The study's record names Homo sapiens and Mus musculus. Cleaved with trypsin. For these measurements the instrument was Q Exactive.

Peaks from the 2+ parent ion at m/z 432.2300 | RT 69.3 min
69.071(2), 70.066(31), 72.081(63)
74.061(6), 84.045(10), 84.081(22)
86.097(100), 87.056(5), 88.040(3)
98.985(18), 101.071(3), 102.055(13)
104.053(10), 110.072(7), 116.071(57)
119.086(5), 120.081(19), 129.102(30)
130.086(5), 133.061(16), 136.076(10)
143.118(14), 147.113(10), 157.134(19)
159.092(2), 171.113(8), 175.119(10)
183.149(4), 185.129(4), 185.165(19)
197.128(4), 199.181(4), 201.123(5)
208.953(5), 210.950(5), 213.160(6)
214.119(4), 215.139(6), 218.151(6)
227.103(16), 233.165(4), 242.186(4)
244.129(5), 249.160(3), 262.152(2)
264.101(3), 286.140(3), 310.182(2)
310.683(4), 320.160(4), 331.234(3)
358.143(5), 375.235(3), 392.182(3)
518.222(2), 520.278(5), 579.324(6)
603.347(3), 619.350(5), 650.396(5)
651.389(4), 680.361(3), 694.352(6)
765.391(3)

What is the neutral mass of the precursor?
862.445 Da, i.e. (m/z − 1.00728) × 2.

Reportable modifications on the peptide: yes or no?
Modifications to report: none.

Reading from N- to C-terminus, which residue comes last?
Proline (P)

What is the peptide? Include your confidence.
{"KDYLVEP": "90%"}

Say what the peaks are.
imm L/I: 86.10
imm V: 72.08
y1: 116.07
imm P: 70.07
imm K-17: 84.08
int. LV-28: 185.17
b2-17: 227.10
imm E: 102.06
imm E-18: 84.05
imm Y: 136.08
int. LV: 213.16
b4: 520.28
b5: 619.35
b2: 244.13
imm D: 88.04
int. DYL: 392.18
b5^2: 310.18

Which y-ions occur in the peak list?
y1.

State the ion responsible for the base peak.
The ion observed at m/z 86.097 is imm L/I. It represents the immonium ion of leucine or isoleucine.

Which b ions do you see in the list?
b2, b4 and b5.